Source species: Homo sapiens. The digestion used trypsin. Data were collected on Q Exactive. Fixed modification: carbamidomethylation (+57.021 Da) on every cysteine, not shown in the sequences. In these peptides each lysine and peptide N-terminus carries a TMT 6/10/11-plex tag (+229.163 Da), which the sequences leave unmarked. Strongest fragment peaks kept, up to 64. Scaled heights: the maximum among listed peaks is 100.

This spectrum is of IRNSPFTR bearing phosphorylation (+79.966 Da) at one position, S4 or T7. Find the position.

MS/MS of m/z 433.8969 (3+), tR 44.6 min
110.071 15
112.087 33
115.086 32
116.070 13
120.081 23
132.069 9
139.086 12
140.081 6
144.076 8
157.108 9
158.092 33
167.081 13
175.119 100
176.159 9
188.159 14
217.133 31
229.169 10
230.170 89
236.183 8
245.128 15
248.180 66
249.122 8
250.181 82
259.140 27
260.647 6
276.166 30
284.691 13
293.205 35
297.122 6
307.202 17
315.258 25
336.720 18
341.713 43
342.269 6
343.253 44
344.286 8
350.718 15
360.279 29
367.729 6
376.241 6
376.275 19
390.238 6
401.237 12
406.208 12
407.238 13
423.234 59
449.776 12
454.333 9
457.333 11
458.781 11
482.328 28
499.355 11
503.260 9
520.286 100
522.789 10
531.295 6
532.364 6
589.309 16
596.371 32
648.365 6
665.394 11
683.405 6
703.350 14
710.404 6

Position of the modification: S4. Written out: IRNS(ph)PFTR. Placement on S4 fits y2+ at 276.166, y3+ at 423.234 and y4+ at 520.286; placement on T7 does not.

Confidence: 99%
Peak identities: immonium R-NH3 (112.087), immonium F (120.081), y1-H2O+ (157.108), y1-NH3+ (158.092), y1+ (175.119), internal PF-CO (217.133), tag ion (230.170), internal PF (245.128), internal FT (249.122), b2++ (250.181), y2-NH3+ (259.140), y4++ (260.647), y2+ (276.166), b3++ (307.202), a1+ (315.258), b4-H3PO4++ (341.713), b1+ (343.253), b5-H3PO4++ (390.238), p-H3PO4+++ (401.237), y3-NH3+ (406.208), y3+ (423.234), b2-NH3+ (482.328), b2+ (499.355), y4-NH3+ (503.260), y4+ (520.286), y5-H3PO4+ (589.309), b3-NH3+ (596.371), y6-H3PO4+ (703.350)